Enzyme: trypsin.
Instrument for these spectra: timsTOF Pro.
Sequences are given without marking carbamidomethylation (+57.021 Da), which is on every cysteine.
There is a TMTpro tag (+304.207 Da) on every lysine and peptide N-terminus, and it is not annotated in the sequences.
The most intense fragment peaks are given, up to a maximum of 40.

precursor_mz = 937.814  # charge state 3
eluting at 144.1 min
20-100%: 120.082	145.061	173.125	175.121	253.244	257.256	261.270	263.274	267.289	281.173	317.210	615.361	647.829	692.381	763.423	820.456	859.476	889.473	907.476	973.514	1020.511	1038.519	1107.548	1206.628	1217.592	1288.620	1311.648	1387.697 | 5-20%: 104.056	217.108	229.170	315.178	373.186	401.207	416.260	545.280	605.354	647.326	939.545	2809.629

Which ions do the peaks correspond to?
b7 907.476, b9-H2O 1107.548, y8 859.476, y1 175.121, b5 763.423, b7-H2O 889.473, b11 1311.648, b4 692.381, y6 615.361, b6 820.456, y13 1387.697, b8 1038.519, Imm-F 120.082, b8-H2O 1020.511, y9 973.514, y12 1288.620, y11 1217.592, int. GS 145.061, y4 416.260, b3 605.354

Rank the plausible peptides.
VSNSAGSMSVSLVADENPFAQGALR (firm, 99%)

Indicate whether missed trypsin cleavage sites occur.
No missed sites.

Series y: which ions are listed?
y1, y4, y6, y8, y9, y11, y12 and y13.

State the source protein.
Gelsolin (H671_6g15713, A0A061HXN7), residues 299 to 323; number of other genes with the same peptide: 2.